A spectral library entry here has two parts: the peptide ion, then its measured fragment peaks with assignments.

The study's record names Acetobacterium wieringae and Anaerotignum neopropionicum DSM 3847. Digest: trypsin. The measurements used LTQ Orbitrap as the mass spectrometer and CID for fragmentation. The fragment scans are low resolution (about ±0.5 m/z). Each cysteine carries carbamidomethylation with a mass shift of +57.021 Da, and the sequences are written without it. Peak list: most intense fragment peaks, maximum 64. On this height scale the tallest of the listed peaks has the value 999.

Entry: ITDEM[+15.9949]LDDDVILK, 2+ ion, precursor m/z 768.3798
260.2 / 211 (y2), 373.4 / 236 (y3), 472.5 / 161,
539.3 / 174 (y9²⁺), 560.5 / 102, 587.5 / 212 (y5),
606.4 / 266 (b5), 629.6 / 138, 637.4 / 301,
638.4 / 118, 643.6 / 115, 652.5 / 129,
655.5 / 106, 661.4 / 243 (y11²⁺), 665.3 / 118,
701.3 / 174 (b6-H2O), 702.6 / 524 (y6), 711.9 / 510 (y12²⁺),
719.4 / 277 (b6), 727.5 / 105, 731.0 / 128,
732.0 / 354, 736.4 / 575, 737.5 / 113,
745.5 / 186, 746.4 / 112, 747.5 / 114,
749.2 / 154, 750.2 / 530, 751.6 / 173,
752.8 / 120, 756.2 / 339, 758.7 / 628,
759.5 / 828 (parent-H2O²⁺), 816.7 / 368, 817.5 / 858 (y7),
825.3 / 210, 834.1 / 249 (b7), 844.4 / 106,
889.2 / 999, 929.9 / 251, 930.5 / 871 (y8),
932.7 / 234, 943.5 / 218, 945.7 / 434,
949.4 / 143 (b8), 958.6 / 112, 997.0 / 251,
997.7 / 102, 1005.6 / 142, 1032.4 / 211,
1046.1 / 110, 1049.7 / 104, 1064.3 / 254 (b9),
1077.4 / 868 (y9), 1145.2 / 319, 1163.3 / 321 (b10),
1206.5 / 185 (y10), 1257.8 / 116, 1258.5 / 179 (b11-H2O),
1276.3 / 587 (b11), 1321.4 / 998 (y11), 1389.5 / 370 (b12),
1432.4 / 159
How sure: high